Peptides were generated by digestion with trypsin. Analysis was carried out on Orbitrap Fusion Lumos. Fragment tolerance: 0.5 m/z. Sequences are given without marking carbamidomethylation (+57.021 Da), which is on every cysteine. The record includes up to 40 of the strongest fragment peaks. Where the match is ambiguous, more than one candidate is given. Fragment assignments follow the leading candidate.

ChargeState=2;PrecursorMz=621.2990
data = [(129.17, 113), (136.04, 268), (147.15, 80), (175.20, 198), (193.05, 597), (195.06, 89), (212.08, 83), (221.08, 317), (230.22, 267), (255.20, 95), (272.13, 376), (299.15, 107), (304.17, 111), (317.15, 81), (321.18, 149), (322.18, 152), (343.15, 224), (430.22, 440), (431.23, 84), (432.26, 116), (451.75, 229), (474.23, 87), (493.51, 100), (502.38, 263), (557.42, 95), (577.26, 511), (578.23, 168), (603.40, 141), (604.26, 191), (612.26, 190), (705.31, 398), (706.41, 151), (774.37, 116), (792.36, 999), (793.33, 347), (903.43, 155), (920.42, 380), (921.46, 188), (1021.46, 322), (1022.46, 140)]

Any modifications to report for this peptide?
No modification to report.

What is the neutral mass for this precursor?
1240.583 Da, calculated as (m/z − 1.00728) × 2.

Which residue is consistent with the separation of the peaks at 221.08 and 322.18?
The residue matching the gap of 101.10 is threonine (T), residue mass 101.05.

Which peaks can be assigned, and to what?
175.20	y1 +R
272.13	y2 +P
343.15	y3 +A
430.22	y4 +S
577.26	y5 +F
705.31	y6 +Q
792.36	y7 +S
920.42	y8 +Q
1021.46	y9 +T
221.08	b2 +GY
322.18	b3 +T
255.20	y2-NH3
774.37	y7-H2O
903.43	y8-NH3
502.38	y9-H2O++
304.17	b3-H2O
432.26	b4-H2O
193.05	a2
612.26	parent-H2O++
136.04	imm(Y)
431.23	y4 isotope
578.23	y5 isotope
706.41	y6 isotope
793.33	y7 isotope
921.46	y8 isotope
1022.46	y9 isotope

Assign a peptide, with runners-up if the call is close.
GYTQSQFSAPR (confident, 99%)

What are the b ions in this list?
b2 and b3.

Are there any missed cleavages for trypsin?
No.

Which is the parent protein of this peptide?
Caprin-1 (CAPRIN1, Q14444), residues 650 to 660.

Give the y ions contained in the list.
y1, y2, y3, y4, y5, y6, y7, y8 and y9.